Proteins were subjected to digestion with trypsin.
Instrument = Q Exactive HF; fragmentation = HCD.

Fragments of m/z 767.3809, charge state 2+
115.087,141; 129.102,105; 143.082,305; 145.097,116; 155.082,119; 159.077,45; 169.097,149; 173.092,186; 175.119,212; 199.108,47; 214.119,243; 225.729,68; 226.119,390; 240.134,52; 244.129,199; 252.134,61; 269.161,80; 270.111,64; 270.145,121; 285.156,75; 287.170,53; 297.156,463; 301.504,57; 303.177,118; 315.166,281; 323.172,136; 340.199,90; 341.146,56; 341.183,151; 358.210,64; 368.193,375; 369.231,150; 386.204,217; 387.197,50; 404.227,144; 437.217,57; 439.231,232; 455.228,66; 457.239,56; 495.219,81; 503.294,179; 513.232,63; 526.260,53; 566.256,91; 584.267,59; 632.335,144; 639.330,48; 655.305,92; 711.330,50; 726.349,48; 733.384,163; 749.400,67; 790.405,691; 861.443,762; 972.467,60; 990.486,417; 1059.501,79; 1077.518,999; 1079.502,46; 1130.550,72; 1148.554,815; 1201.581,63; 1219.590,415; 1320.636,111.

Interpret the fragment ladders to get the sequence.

The precursor at m/z 767.3809, charge 2+, has a neutral mass of 1532.747 Da.

y series, read from the C-terminus, beginning at water plus a proton (19.018):
y1 175.119: +156.101 = R
y 303.177: +128.058 = a gap that could be Q, or A + G
y 404.227: +101.050 = T
y 503.294: +99.067 = V
y 632.335: +129.041 = E
y 733.384: +101.049 = T
y 790.405: +57.021 = G
y 861.443: +71.038 = A
y 990.486: +129.043 = E
y 1077.518: +87.032 = S
y 1148.554: +71.036 = A
y 1219.590: +71.036 = A
y 1320.636: +101.046 = T
Taking the last y ion from MH+ leaves 213.12 = a gap that could be G + R, or N + V

b ions, from the N-terminus, starting at a proton (1.007):
b2 143.082: +142.075 = a gap consistent with A + A
b3 214.119: +71.037 = A
b4 315.166: +101.047 = T
b5 386.204: +71.038 = A
b6 457.239: +71.035 = A

Sequence with mass gaps: [gap 142.075]ATAASEAGTEVT[gap 128.058]R.

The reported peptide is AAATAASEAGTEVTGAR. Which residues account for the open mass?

142.075 = AA (calculated 142.074)
128.058 = GA (calculated 128.059)
Peptide mass: 1532.743 Da (calculated).

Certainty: 0.99
Marked peaks: 115.087 is a2, 143.082 is b2, 145.097 is AT-CO internal, 155.082 is AT-H2O internal, 159.077 is AS internal, 173.092 is AT internal, 175.119 is y1, 214.119 is b3, 226.119 is AAT-H2O internal, 244.129 is AAT internal, 287.170 is a4, 297.156 is b4-H2O, 303.177 is y3, 315.166 is b4, 358.210 is a5, 368.193 is b5-H2O, 386.204 is b5, 387.197 is y4-NH3, 404.227 is y4, 439.231 is b6-H2O, 457.239 is b6, 503.294 is y5, 526.260 is b7-H2O, 632.335 is y6, 655.305 is b8-H2O, 726.349 is b9-H2O, 733.384 is y7, 790.405 is y8, 861.443 is y9, 972.467 is y10-H2O, 990.486 is y10, 1059.501 is y11-H2O, 1077.518 is y11, 1148.554 is y12, 1201.581 is y13-H2O, 1219.590 is y13, 1320.636 is y14